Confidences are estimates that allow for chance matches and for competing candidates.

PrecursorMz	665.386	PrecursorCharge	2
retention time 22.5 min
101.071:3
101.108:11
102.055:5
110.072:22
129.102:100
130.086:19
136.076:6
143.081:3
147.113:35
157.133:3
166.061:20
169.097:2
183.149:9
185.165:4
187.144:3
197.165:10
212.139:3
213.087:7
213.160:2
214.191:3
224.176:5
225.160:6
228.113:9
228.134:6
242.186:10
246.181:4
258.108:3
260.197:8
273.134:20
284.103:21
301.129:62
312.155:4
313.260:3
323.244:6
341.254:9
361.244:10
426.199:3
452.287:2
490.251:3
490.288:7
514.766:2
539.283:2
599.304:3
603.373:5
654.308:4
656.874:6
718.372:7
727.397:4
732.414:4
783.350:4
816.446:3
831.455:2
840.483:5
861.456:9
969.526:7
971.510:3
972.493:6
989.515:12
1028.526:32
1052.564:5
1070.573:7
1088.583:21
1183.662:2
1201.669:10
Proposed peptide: KLVQEEIETIK
Est. probability: 0.99
Explained intensity: 55%
Bond coverage: 10 of 10
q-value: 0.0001
Organism: Acetivibrio thermocellus
Order taken from the database: none
Peak annotations:
| m/z | ion |
|---|---|
| 101.071 | immonium Q |
| 101.108 | a1 |
| 102.055 | immonium E |
| 129.102 | y1-H2O |
| 130.086 | y1-NH3 |
| 147.113 | y1 |
| 214.191 | a2 |
| 224.176 | b2-H2O |
| 225.160 | b2-NH3 |
| 242.186 | b2 |
| 260.197 | y2 |
| 313.260 | a3 |
| 323.244 | b3-H2O |
| 341.254 | b3 |
| 361.244 | y3 |
| 452.287 | b4-NH3 |
| 490.288 | y4 |
| 603.373 | y5 |
| 656.874 | precursor-NH3^2+ |
| 727.397 | b6 |
| 732.414 | y6 |
| 840.483 | b7 |
| 861.456 | y7 |
| 969.526 | b8 |
| 971.510 | y8-H2O |
| 972.493 | y8-NH3 |
| 989.515 | y8 |
| 1052.564 | b9-H2O |
| 1070.573 | b9 |
| 1088.583 | y9 |
| 1183.662 | b10 |
| 1201.669 | y10 |

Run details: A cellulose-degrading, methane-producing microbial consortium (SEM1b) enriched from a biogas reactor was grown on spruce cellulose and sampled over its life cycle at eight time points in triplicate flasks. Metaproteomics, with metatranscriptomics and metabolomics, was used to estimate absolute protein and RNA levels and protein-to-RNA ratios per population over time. Experimental condition: organism: SEM1b microbial consortium (Ruminiclostridium thermocellum, Coprothermobacter proteolyticus, Methanothermobacter thermautotrophicus and others); material: cells from culture; medium: spruce cellulose medium; time: 23 h. Digestion of the proteins employed trypsin. Data were collected with HCD fragmentation on Q Exactive.